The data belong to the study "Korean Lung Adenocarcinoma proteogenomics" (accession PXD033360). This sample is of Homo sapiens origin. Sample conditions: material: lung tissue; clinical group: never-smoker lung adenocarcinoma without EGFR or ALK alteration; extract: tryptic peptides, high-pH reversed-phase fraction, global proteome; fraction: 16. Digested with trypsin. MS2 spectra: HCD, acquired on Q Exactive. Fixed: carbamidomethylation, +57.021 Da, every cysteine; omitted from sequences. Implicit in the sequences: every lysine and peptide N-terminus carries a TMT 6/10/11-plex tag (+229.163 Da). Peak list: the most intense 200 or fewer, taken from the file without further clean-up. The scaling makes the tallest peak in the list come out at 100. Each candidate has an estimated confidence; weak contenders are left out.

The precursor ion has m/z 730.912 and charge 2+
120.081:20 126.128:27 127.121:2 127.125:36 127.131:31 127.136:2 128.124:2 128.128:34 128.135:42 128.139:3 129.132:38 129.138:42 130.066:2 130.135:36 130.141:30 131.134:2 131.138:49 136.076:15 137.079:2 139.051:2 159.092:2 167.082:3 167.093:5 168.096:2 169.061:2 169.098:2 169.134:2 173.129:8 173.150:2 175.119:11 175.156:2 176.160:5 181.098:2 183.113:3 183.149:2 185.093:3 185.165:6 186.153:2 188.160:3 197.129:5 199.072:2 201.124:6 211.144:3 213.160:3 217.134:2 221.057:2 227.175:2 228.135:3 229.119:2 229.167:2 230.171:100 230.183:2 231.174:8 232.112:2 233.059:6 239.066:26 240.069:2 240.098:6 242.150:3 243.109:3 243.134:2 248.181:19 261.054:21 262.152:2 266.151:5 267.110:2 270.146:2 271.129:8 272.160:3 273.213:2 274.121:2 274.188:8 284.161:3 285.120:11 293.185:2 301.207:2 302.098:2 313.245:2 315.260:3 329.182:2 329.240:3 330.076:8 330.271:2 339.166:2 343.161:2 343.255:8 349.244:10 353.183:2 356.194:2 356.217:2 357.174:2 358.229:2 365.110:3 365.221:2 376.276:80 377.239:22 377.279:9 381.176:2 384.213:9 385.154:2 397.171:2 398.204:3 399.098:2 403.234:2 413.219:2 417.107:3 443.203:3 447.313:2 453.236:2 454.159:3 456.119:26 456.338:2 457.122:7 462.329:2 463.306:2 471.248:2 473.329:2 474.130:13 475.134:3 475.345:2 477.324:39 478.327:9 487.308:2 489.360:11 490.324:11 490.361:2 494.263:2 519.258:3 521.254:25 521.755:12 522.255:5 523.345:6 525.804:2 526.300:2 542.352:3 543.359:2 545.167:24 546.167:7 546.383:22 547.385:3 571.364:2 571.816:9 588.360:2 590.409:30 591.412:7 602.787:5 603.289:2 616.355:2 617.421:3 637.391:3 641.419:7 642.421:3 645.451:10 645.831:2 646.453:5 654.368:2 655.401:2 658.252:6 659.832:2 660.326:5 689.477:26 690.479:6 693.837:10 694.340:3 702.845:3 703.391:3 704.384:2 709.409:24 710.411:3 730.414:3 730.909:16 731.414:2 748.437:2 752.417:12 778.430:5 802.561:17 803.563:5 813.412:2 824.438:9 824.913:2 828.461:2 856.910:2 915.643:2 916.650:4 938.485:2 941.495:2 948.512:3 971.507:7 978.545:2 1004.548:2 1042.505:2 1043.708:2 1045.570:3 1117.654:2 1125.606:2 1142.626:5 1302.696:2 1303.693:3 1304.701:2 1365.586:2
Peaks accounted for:
376.276  y1 +K
523.345  y2 +F
709.409  y4 +GE
824.438  y5 +N[Deamidated]
971.507  y6 +F
377.239  b1 +F
490.324  b2 +I
637.391  b3 +F
752.417  b4 +N[Deamidated]
938.485  b6 +GE
349.244  a1
462.329  a2
730.909  parent(2+)
302.098  N[Deamidated]GE internal
120.081  imm F
230.171  whole tag
126.128  tag reporter
127.121  tag reporter
127.125  tag reporter
127.131  tag reporter
127.136  tag reporter
128.124  tag reporter
128.128  tag reporter
128.135  tag reporter
128.139  tag reporter
129.132  tag reporter
129.138  tag reporter
130.135  tag reporter
130.141  tag reporter
131.134  tag reporter
131.138  tag reporter
231.174  whole tag iso1
377.279  y1 iso1
710.411  y4 iso1
731.414  parent(2+) iso1
Rank 1: FIFN[Deamidated]GEFK, 99%
Modified residues: deamidation on N4; Formula: C66[13C]8H107N11[15N]2O17; Theoretical neutral mass: 1459.8117 Da; Explained intensity: 47%; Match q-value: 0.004; Organism: Homo sapiens; Residues whose order the peaks leave open: G5-E6